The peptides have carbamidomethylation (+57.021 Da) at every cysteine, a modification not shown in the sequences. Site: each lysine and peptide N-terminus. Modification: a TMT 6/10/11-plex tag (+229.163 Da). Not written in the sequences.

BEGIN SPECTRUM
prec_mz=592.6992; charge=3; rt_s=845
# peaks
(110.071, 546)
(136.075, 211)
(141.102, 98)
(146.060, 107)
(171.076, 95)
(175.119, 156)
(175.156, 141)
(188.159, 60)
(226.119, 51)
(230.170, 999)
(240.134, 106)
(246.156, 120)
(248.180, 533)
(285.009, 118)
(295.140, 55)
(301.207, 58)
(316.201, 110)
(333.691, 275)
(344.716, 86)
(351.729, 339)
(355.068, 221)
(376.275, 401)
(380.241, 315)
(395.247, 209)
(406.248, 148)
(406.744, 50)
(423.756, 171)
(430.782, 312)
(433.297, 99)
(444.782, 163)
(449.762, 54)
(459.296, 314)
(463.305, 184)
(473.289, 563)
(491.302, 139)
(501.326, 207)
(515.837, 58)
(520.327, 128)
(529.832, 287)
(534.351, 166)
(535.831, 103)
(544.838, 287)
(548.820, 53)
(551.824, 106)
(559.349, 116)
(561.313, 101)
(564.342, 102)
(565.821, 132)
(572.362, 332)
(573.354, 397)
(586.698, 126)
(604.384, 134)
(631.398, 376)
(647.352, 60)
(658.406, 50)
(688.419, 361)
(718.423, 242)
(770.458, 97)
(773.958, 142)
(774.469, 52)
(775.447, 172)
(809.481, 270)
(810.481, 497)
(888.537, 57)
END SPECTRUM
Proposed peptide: not identified

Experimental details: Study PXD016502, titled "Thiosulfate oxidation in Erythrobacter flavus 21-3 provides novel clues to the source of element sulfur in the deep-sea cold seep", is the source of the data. The sample was sourced from Qipengyuania flava. Conditions of this sample: strain: 21-3; genome: CP032228; material: cells; genotype: wild type; medium: 2216E marine broth in artificial seawater. The digesting enzyme was trypsin. Instrument used: Q Exactive Plus. Fragmentation used: HCD.